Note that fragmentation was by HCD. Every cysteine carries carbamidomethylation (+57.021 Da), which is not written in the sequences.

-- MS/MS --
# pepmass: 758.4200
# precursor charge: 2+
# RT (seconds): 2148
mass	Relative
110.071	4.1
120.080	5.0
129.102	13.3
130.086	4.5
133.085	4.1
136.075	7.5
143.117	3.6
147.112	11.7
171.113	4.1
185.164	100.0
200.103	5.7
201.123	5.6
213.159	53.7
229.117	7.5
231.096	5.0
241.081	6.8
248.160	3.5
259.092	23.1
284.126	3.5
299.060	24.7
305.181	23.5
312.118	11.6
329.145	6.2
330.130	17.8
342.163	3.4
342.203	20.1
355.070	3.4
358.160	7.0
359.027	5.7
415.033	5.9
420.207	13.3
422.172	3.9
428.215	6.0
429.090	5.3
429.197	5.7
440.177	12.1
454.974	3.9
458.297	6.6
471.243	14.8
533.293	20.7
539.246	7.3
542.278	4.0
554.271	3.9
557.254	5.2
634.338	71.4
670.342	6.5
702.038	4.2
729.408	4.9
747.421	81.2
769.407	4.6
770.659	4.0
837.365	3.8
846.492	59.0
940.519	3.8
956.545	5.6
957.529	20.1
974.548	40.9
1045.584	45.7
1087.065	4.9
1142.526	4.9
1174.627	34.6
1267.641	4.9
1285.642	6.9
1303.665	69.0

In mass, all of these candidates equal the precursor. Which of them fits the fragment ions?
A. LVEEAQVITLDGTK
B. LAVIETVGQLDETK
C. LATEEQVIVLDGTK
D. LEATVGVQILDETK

A
The matched b and y ions number 18 for A, 2 for B, 5 for C and 2 for D.

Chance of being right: 90%
Labelled peaks: 147.11 = y1, 248.16 = y2, 305.18 = y3, 420.21 = y4, 533.29 = y5, 634.34 = y6, 747.42 = y7, 846.49 = y8, 974.55 = y9, 1045.58 = y10, 1174.63 = y11, 1303.67 = y12, 213.16 = b2, 342.20 = b3, 471.24 = b4, 542.28 = b5, 670.34 = b6, 769.41 = b7, 129.10 = y1-H2O, 130.09 = y1-NH3, 729.41 = y7-H2O, 956.55 = y9-H2O, 957.53 = y9-NH3, 185.16 = a2, 200.10 = int(AQ), 201.12 = int(VE-CO), 229.12 = int(VE), 231.10 = int(EE-CO), 241.08 = int(EE-H2O), 259.09 = int(EE), 312.12 = int(EEA-H2O), 329.15 = int(EAQ), 330.13 = int(EEA), 358.16 = int(VEE), 428.22 = int(EAQV), 429.20 = int(VEEA)